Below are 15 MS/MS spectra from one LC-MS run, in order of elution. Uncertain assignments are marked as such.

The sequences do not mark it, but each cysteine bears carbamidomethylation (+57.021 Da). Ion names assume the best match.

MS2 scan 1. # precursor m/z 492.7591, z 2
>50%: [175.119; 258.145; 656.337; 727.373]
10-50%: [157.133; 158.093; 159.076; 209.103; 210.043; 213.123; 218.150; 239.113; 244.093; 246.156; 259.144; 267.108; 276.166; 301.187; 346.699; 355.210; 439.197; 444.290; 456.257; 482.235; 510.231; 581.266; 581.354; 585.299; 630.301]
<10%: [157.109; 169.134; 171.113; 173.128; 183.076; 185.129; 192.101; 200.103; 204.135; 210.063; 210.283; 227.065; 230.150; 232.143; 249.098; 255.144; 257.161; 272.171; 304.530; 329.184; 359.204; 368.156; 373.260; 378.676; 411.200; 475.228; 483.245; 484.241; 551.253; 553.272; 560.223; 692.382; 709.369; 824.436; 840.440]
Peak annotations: {"y2": 218.150, "y3": 355.210, "y4": 456.257, "y5": 585.299, "y6": 656.337, "y7": 727.373, "b3": 258.145, "b4": 329.184, "y7-H2O": 709.369, "a3": 230.150, "a4": 301.187, "p-NH3++": 484.241, "int(ETH)": 368.156, "int(AETH)": 439.197}
Suggested sequence: SGLAAETHAK
Chance of being right: 0.99
Also possible: none close
Modified residues: none
Calculated monoisotopic mass: 983.5036 Da
Observed mass: 983.504 Da
Order taken from the database: S1-L3, A9-K10

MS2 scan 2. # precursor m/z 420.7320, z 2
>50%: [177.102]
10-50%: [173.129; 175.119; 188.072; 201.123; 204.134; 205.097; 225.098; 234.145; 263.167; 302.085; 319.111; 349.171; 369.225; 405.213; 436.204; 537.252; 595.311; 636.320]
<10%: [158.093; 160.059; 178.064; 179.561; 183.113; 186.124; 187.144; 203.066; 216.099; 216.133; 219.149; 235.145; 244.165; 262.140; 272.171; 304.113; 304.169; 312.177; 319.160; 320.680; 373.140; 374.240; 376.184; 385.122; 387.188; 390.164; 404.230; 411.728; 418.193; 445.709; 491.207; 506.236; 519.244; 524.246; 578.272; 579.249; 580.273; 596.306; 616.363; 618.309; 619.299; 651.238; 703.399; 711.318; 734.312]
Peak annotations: {"y2": 204.134, "y4": 374.240, "y6": 616.363, "y7": 703.399, "b2": 225.098, "b5": 524.246, "y2-H2O": 186.124, "b5-H2O": 506.236, "p-H2O++": 411.728}
Suggested sequence: HSLEGIGK
Chance of being right: 0.90
Also possible: none close
Modified residues: none
Calculated monoisotopic mass: 839.4501 Da
Observed mass: 839.449 Da
Order taken from the database: L3-E4, G7-K8

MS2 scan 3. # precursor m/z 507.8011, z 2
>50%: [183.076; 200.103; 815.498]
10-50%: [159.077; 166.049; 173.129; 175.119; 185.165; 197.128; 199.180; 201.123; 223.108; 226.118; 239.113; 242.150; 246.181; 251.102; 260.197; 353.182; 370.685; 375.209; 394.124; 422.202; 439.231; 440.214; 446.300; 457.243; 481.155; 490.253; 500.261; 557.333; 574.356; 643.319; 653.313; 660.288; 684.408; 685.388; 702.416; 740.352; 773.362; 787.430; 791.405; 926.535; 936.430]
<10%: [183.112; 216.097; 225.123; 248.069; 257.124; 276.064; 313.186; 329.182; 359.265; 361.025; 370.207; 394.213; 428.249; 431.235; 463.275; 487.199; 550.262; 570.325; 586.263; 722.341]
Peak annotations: {"y2": 246.181, "y3": 359.265, "y4": 446.300, "y5": 574.356, "y6": 702.416, "y7": 815.498, "b2": 200.103, "b3": 313.186, "y5-NH3": 557.333, "y6-H2O": 684.408, "y6-NH3": 685.388, "y8-NH3": 926.535, "y8-H2O++": 463.275, "b2-NH3": 183.076, "int(QSL)": 329.182, "int(QLQ)": 370.207, "int(QSLV)": 428.249, "int(LQQS)": 457.243}
Suggested sequence: AQLQQSLVK
Chance of being right: 0.99
Also possible: none close
Modified residues: none
Calculated monoisotopic mass: 1013.5869 Da
Observed mass: 1013.588 Da
Order taken from the database: A1-Q2, V8-K9

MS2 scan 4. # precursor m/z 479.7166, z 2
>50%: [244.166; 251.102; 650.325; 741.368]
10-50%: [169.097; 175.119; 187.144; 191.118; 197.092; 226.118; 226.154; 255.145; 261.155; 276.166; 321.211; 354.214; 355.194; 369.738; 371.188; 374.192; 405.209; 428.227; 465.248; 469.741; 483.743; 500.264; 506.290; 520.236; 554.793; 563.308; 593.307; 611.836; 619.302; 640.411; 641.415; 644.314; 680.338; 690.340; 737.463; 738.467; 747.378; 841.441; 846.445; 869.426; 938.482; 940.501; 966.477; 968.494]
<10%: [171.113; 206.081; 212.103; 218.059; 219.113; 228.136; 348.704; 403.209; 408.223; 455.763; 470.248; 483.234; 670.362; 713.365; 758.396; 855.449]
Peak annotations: {"y3": 261.155, "y4": 408.223, "y5": 465.248, "y6": 593.307, "y7": 680.338, "a2": 251.102}
Suggested sequence: DYSQGFGGK
Chance of being right: 0.90
Also possible: none close
Modified residues: none
Calculated monoisotopic mass: 957.4192 Da
Observed mass: 957.419 Da
Order taken from the database: D1-Y2, G7-K9

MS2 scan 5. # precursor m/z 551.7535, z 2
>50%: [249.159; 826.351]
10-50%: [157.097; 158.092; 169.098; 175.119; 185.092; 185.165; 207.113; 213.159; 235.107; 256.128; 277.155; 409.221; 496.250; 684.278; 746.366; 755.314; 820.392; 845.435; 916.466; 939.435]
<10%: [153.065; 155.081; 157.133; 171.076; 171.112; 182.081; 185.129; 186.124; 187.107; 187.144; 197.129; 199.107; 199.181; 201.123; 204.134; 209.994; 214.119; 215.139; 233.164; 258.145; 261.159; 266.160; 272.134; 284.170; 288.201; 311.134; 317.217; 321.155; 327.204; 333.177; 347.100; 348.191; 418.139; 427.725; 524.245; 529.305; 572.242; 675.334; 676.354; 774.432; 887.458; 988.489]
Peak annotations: {"y1": 175.119, "y3": 409.221, "y4": 524.245, "y5": 684.278, "y6": 755.314, "y7": 826.351, "y8": 939.435, "b2": 277.155, "b3": 348.191, "y1-NH3": 158.092, "y2-NH3": 321.155, "a2": 249.159, "int(LA-CO)": 157.133, "int(LA)": 185.129, "int(AY-CO)": 207.113, "int(AY)": 235.107, "int(ACD)": 347.100, "int(AACD)": 418.139}
Suggested sequence: YLAACDAYR
Chance of being right: 0.99
Also possible: none close
Modified residues: only the fixed ones
Calculated monoisotopic mass: 1101.4913 Da
Observed mass: 1101.492 Da
Order taken from the database: A7-Y8

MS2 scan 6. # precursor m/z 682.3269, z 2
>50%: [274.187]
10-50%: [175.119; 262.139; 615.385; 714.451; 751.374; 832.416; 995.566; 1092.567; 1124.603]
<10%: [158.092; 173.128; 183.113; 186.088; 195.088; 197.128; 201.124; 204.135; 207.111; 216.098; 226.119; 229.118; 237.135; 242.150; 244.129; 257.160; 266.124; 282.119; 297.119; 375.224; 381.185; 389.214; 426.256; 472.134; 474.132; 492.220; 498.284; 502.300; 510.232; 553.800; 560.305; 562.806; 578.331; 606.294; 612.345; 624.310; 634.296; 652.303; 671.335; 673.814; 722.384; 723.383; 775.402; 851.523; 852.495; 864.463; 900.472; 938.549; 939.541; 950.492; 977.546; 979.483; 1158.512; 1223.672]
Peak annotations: {"y1": 175.119, "y1-NH3": 158.092, "p-NH3++": 673.814}
Suggested sequence: REEELAQAMMR
Chance of being right: 0.60
Also possible: none close
Observed mass: 1362.639 Da

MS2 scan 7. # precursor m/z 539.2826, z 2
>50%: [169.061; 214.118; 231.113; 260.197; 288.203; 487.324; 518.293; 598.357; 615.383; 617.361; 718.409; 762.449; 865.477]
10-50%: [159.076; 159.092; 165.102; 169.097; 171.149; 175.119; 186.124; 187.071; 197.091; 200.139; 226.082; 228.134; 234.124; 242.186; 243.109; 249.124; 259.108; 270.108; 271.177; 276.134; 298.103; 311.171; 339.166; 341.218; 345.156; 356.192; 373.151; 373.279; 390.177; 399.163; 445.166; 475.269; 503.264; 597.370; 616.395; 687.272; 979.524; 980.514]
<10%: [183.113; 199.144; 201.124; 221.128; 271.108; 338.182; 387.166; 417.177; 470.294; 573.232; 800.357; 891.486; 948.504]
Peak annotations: {"y2": 260.197, "y3": 373.279, "y4": 487.324, "y5": 615.383, "y6": 762.449, "y7": 891.486, "y8": 948.504, "b2": 187.071, "y2-H2O": 242.186, "y4-NH3": 470.294, "y5-NH3": 598.357, "b2-H2O": 169.061, "b3-H2O": 298.103, "b4-H2O": 445.166, "b5-H2O": 573.232, "b6-H2O": 687.272, "b7-H2O": 800.357, "a2": 159.076, "int(NIL)": 341.218, "int(QNI)": 356.192, "int(FQN)": 390.177, "int(FQNI)": 503.264}
Suggested sequence: EGEFQNILK
Chance of being right: 0.99
Also possible: none close
Modified residues: none
Calculated monoisotopic mass: 1076.5502 Da
Observed mass: 1076.551 Da
Order taken from the database: L8-K9

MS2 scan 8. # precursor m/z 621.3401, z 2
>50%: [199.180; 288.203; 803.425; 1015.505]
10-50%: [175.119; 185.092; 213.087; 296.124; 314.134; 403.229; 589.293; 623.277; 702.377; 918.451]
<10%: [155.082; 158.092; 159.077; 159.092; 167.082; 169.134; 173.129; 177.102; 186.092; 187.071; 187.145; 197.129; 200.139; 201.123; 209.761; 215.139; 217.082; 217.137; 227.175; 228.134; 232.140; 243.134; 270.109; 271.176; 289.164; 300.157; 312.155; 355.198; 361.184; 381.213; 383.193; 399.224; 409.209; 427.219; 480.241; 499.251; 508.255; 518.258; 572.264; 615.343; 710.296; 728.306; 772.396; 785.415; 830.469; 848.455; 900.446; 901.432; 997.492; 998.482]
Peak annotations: {"y1": 175.119, "y2": 288.203, "y3": 403.229, "y4": 518.258, "y5": 589.293, "y6": 702.377, "y7": 803.425, "y8": 918.451, "y9": 1015.505, "y9++": 508.255, "b2": 227.175, "y1-NH3": 158.092, "y2-NH3": 271.176, "y5-NH3": 572.264, "y7-H2O": 785.415, "y8-H2O": 900.446, "y8-NH3": 901.432, "y9-H2O": 997.492, "y9-NH3": 998.482, "y9-H2O++": 499.251, "a2": 199.180, "int(AD-CO)": 159.077, "int(PD-CO)": 185.092, "int(AD)": 187.071, "int(TI-CO)": 187.145, "int(TI-H2O)": 197.129, "int(PD)": 213.087, "int(TI)": 215.139, "int(DT)": 217.082, "int(PDT-H2O)": 296.124, "int(IAD)": 300.157, "int(PDT)": 314.134, "int(IPDT)": 427.219}
Suggested sequence: LIPDTIADDIR
Chance of being right: 0.99
Also possible: none close
Modified residues: none
Calculated monoisotopic mass: 1240.6663 Da
Observed mass: 1240.666 Da
Order taken from the database: none

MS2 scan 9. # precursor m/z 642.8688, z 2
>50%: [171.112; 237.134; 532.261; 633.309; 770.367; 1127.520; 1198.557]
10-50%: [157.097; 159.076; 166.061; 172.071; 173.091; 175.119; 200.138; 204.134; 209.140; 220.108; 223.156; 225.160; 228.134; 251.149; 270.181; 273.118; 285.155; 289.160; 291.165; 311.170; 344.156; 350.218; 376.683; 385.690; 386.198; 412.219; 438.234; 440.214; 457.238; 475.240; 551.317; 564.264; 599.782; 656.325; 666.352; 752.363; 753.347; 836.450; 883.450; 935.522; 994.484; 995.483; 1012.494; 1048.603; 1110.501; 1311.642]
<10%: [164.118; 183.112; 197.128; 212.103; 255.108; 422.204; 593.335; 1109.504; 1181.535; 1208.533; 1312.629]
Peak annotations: {"y2": 204.134, "y3": 291.165, "y4": 438.234, "y5": 551.317, "y6": 666.352, "y8": 836.450, "y9": 935.522, "y10": 1048.603, "y11++": 593.335, "b2": 237.134, "b3": 350.218, "a2": 209.140, "int(LVG)": 270.181}
Suggested sequence: VHLVGIDLFSGK
Chance of being right: 0.99
Also possible: none close
Modified residues: none
Calculated monoisotopic mass: 1283.7238 Da
Observed mass: 1283.723 Da
Order taken from the database: G5-I6, G11-K12

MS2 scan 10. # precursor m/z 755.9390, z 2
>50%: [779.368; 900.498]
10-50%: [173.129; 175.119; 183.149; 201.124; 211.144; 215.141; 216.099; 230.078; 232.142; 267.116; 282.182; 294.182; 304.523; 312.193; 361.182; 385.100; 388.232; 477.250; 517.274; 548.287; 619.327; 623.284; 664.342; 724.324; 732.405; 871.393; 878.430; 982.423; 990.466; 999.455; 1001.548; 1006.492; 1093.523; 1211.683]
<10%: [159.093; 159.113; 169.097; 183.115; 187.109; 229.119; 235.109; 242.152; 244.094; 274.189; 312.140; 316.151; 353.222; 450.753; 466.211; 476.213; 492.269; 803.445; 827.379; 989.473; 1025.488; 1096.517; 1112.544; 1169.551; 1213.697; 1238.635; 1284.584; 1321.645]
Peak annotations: {"y4": 477.250, "y5": 548.287, "y6": 619.327, "y7": 732.405, "y8": 803.445, "y9": 900.498, "y9++": 450.753, "y10": 1001.548, "y12": 1211.683, "b2": 187.109, "y10-H2O++": 492.269, "b2-H2O": 169.097, "b3-H2O": 282.182, "a2": 159.113, "int(PLT-H2O)": 294.182, "int(PLT)": 312.193}
Suggested sequence: VSLPLTPALAACGLK
Chance of being right: 0.99
Also possible: none close
Modified residues: only the fixed ones
Calculated monoisotopic mass: 1509.8589 Da
Observed mass: 1509.863 Da
Order taken from the database: V1-S2, P4-L5, C12-K15

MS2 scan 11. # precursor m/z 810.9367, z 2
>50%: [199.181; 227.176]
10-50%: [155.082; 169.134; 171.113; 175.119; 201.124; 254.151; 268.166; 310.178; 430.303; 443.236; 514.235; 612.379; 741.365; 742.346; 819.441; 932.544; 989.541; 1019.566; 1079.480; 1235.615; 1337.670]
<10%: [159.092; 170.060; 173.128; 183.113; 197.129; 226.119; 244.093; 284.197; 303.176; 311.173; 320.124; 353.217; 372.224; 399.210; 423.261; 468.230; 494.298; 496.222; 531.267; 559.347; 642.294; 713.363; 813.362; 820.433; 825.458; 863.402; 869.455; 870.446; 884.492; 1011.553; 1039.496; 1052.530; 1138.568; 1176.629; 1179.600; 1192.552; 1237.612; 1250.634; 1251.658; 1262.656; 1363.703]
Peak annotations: {"y4": 430.303, "y5": 559.347, "y8": 932.544, "y9": 1019.566, "y10": 1179.600, "y11": 1250.634, "y12": 1337.670, "b2": 171.113, "b3": 284.197, "b4-H2O": 353.217}
Suggested sequence: AVISACSPYLEGLLK
Chance of being right: 0.90
Also possible: none close
Modified residues: only the fixed ones
Calculated monoisotopic mass: 1619.8593 Da
Observed mass: 1619.859 Da
Order taken from the database: A1-V2, P8-L10, G12-K15

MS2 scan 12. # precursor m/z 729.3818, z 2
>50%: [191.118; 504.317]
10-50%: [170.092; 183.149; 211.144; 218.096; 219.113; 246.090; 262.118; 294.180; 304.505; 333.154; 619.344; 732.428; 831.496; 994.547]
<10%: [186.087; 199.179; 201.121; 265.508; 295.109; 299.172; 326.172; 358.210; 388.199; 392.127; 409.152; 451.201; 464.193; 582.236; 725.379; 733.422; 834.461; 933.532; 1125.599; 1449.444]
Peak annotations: {"y2": 294.180, "y4": 504.317, "y5": 619.344, "y6": 732.428, "y7": 831.496, "y9": 1125.599, "b2": 219.113, "b3": 333.154, "b4": 464.193, "a2": 191.118, "int(PI-CO)": 183.149, "int(PI)": 211.144, "int(NM-CO)": 218.096, "int(NM)": 246.090, "int(FN)": 262.118, "int(MY)": 295.109, "int(LDP)": 326.172, "int(PIF)": 358.210, "int(NMY)": 409.152}
Suggested sequence: AFNMYVLDPIFK
Chance of being right: 0.99
Also possible: none close
Modified residues: none
Calculated monoisotopic mass: 1456.7425 Da
Observed mass: 1456.749 Da
Order taken from the database: A1-F2, P9-I10, F11-K12

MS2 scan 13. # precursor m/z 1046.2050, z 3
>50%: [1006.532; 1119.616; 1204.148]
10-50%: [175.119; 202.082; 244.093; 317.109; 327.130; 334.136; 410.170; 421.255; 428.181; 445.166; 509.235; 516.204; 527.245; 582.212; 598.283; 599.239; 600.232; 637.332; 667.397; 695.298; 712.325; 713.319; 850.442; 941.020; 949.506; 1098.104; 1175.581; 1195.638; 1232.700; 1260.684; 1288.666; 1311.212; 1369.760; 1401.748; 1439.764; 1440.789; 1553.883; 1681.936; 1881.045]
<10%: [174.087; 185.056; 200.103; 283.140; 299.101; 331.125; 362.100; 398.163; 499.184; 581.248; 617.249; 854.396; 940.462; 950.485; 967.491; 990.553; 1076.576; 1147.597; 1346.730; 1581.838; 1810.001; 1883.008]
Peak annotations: {"y1": 175.119, "y3": 421.255, "y5": 637.332, "y7": 850.442, "y8": 949.506, "y9": 1006.532, "y10": 1119.616, "y11": 1232.700, "y12": 1369.760, "y13": 1440.789, "y14": 1553.883, "y15": 1681.936, "y16": 1810.001, "y17": 1881.045, "y17++": 941.020, "y18++": 990.553, "y20++": 1098.104, "y22++": 1204.148, "y23++": 1260.684, "y24++": 1311.212, "y25++": 1346.730, "b2": 202.082, "b3": 317.109, "b4": 445.166, "b5": 516.204, "b6": 617.249, "y22-NH3++": 1195.638, "y26-H2O++": 1401.748, "b2-NH3": 185.056, "b3-H2O": 299.101, "b5-NH3": 499.184, "b6-H2O": 599.239, "b6-NH3": 600.232, "b7-H2O": 712.325, "b7-NH3": 713.319, "a2": 174.087, "int(QA)": 200.103, "int(DQ)": 244.093, "int(PDN)": 327.130, "int(SDQ)": 331.125, "int(PDNT)": 428.181, "int(PDNTV)": 527.245, "int(PDNTVA)": 598.283}
Suggested sequence: NSDQATLPDNTVAQQLAHLLGVNVTDFVR
Chance of being right: 0.99
Also possible: none close
Modified residues: none
Calculated monoisotopic mass: 3135.5949 Da
Observed mass: 3135.593 Da
Order taken from the database: N1-S2, P8-D9, N10-T11, N23-V24, T25-D26, F27-V28

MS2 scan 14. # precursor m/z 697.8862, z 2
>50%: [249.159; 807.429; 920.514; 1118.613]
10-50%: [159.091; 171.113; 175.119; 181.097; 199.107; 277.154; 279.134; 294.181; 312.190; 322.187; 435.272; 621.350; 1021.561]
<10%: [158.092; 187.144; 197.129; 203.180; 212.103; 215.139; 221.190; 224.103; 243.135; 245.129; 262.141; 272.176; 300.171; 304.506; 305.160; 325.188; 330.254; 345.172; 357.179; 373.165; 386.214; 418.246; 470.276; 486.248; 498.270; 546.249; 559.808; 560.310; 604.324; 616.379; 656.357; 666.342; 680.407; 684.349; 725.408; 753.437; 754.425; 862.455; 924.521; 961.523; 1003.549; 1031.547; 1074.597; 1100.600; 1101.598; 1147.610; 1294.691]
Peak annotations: {"y1": 175.119, "y2": 322.187, "y3": 435.272, "y4": 621.350, "y5": 807.429, "y6": 920.514, "y7": 1021.561, "y8": 1118.613, "y8++": 559.808, "b2": 277.154, "y1-NH3": 158.092, "y2-NH3": 305.160, "y3-NH3": 418.246, "y4-NH3": 604.324, "y7-H2O": 1003.549, "y8-H2O": 1100.600, "a2": 249.159, "int(PT-CO)": 171.113, "int(PT-H2O)": 181.097, "int(TL-CO)": 187.144, "int(TL-H2O)": 197.129, "int(PT)": 199.107, "int(TL)": 215.139, "int(LW-CO)": 272.176, "int(PTL-H2O)": 294.181, "int(LW)": 300.171, "int(PTL)": 312.190, "int(WW-CO)": 345.172, "int(WW)": 373.165, "int(LWW)": 486.248, "int(PTLW)": 498.270, "int(PTLWW)": 684.349, "W immonium": 159.091, "y8++ isotope": 560.310, "y8-H2O isotope": 1101.598}
Suggested sequence: IYPTLWWIFR
Chance of being right: 0.98
Also possible: none close
Modified residues: none
Calculated monoisotopic mass: 1393.7547 Da
Observed mass: 1393.758 Da
Order taken from the database: I1-Y2

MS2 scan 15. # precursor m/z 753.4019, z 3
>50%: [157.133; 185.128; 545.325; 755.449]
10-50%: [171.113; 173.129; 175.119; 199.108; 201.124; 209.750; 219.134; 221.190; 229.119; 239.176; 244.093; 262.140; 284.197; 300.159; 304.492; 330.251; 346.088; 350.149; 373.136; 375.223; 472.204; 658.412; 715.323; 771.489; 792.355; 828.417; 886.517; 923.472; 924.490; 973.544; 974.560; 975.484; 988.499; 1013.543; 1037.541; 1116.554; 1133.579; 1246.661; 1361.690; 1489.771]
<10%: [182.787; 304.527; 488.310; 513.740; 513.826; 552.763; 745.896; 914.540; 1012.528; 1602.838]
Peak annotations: {"y2": 262.140, "y3": 375.223, "y4": 488.310, "y5": 545.325, "y6": 658.412, "y7": 771.489, "y8": 886.517, "y9": 973.544, "y10": 1133.579, "y11": 1246.661, "y12": 1361.690, "y13": 1489.771, "y14": 1602.838, "y16++": 923.472, "y18++": 1037.541, "b2": 185.128, "b3": 284.197, "b9": 1012.528, "y10-NH3": 1116.554, "a2": 157.133, "int(AV)": 171.113, "int(VE-CO)": 201.124, "int(VE)": 229.119, "int(EN)": 244.093, "int(ENE)": 373.136, "int(VENE)": 472.204}
Suggested sequence: IAVENELKDICSDILGLLDK
Chance of being right: 0.99
Also possible: none close
Modified residues: only the fixed ones
Calculated monoisotopic mass: 2257.1875 Da
Observed mass: 2257.184 Da
Order taken from the database: I1-A2, N5-E6, D19-K20

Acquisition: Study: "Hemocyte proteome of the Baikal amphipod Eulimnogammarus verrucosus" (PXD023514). Descriptive proteome of circulating hemocytes from the Lake Baikal endemic amphipod Eulimnogammarus verrucosus, to catalogue hemocyte proteins including immune-related ones. Two protein extracts were prepared, one with and one without SDS to improve membrane protein recovery, each measured in three technical replicates. Sample details: organism: Eulimnogammarus verrucosus; material: hemocytes. Cleavage enzyme: trypsin. The mass spectrometer used for acquisition was Q Exactive.